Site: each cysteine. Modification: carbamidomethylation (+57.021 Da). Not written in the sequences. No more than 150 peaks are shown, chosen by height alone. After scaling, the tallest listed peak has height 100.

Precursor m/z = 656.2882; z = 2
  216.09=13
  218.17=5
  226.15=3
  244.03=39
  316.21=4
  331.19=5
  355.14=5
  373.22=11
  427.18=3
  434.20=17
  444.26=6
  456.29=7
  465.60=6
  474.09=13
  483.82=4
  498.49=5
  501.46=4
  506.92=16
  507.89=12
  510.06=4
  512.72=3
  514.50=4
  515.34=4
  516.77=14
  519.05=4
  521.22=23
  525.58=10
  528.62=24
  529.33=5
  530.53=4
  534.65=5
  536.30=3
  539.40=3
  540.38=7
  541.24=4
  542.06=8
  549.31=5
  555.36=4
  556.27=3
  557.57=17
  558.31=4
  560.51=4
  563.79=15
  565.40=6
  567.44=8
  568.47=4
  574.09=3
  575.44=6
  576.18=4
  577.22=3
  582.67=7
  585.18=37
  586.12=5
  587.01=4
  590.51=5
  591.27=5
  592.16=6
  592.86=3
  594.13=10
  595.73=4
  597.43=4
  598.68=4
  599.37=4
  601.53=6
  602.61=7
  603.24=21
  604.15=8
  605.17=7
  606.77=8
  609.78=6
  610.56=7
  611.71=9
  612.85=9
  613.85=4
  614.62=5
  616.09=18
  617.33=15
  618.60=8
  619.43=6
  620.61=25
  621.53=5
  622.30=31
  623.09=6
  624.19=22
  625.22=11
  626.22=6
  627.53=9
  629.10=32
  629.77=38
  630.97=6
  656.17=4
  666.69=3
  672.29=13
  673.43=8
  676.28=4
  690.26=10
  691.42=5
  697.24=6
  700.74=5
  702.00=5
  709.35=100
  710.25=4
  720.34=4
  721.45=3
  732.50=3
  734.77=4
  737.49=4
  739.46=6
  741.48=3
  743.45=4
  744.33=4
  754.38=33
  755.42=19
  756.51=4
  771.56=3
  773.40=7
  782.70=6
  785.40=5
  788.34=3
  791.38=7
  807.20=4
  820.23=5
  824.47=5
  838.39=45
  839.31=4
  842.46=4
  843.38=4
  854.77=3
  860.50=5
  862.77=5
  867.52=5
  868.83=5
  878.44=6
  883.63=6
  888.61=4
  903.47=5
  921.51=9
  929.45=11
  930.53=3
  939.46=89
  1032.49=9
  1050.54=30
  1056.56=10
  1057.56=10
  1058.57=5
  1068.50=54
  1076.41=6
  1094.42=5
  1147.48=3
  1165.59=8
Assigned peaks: y2 +AK 218.17, y4 +SE 434.20, y5 +S 521.22, y6 +T 622.30, y7 +S 709.35, y8 +E 838.39, y9 +T 939.46, y10 +E 1068.50, b2 +GW 244.03, b3 +E 373.22, b4 +T 474.09, b5 +E 603.24, b6 +S 690.26, b7 +T 791.38, b8 +S 878.44, b10 +SE 1094.42, y9-H2O 921.51, b2-H2O 226.15, b5-H2O 585.18, b6-H2O 672.29, b10-H2O 1076.41, b11-H2O 1147.48, a2 216.09, b5-H2O 13C 586.12, b5 13C 604.15, y7 13C 710.25, y8 13C 839.31
Leading candidate: GWETESTSSEAK
How sure: near certain
Modifications: none; Theoretical neutral mass: 1310.5626 Da; Matched intensity: 39%; Cleavages seen: 8 of 11; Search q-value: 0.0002; Organism: Mus musculus; Observed mass: 1310.562 Da; Order not shown by the fragments: G1-W2, S9-E10, A11-K12

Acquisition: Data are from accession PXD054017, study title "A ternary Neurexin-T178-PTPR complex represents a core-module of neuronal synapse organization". Organisms in this study: Mus musculus and Rattus norvegicus. The sample: material: brain membrane fraction; treatment: affinity purification with anti-RTN4R; method: Orbitrap Elite, CID top10. The proteins had been digested by trypsin. Fragment tolerance: 0.5 m/z.